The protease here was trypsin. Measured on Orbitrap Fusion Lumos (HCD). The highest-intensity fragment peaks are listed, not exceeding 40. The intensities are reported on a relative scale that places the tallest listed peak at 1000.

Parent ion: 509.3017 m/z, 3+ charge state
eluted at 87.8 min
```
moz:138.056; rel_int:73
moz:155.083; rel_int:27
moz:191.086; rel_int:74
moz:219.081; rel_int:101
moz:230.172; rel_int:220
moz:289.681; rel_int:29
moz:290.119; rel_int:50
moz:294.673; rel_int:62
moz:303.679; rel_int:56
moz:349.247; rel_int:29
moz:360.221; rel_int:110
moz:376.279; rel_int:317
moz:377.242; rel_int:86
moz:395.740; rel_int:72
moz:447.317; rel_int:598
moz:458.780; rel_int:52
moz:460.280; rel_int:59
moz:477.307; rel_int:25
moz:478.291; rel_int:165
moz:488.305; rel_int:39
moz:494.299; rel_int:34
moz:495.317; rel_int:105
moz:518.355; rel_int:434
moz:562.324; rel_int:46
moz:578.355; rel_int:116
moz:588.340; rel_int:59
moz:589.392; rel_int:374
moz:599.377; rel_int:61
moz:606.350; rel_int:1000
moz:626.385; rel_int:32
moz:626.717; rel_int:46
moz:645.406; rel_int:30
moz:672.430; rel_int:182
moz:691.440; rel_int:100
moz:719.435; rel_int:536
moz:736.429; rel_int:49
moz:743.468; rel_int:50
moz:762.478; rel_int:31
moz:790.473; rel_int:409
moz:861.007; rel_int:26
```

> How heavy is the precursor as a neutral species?
Mass (neutral) 1524.883 Da, computed as (m/z − 1.00728) × 3.

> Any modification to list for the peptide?
Yes (a TMT 6/10/11-plex tag on the N-terminus, oxidation on M6 and a TMT 6/10/11-plex tag on K10).

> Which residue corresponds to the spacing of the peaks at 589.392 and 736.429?
gap=147.037; residue=methionine (M) with oxidation; residue mass=147.035

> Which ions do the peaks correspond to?
  376.279 y1
  447.317 y2
  518.355 y3
  589.392 y4
  736.429 y5
  377.242 b1
  478.291 b2
  606.350 b3
  719.435 b4
  790.473 b5
  672.430 y5-64
  743.468 y6-64
  460.280 b2-18
  588.340 b3-18
  349.247 a1
  578.355 a3
  691.440 a4
  762.478 a5
  191.086 internal AM[+15.9949]-28
  219.081 internal AM[+15.9949]
  290.119 internal AM[+15.9949]A
  230.172 cleaved tag

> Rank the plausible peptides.
[+229.1629]-FTQLAM[+15.9949]AAAK[+229.1629]
Estimated confidence: 99%
Not ruled out: none found

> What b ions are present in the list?
b1, b2, b3, b4 and b5.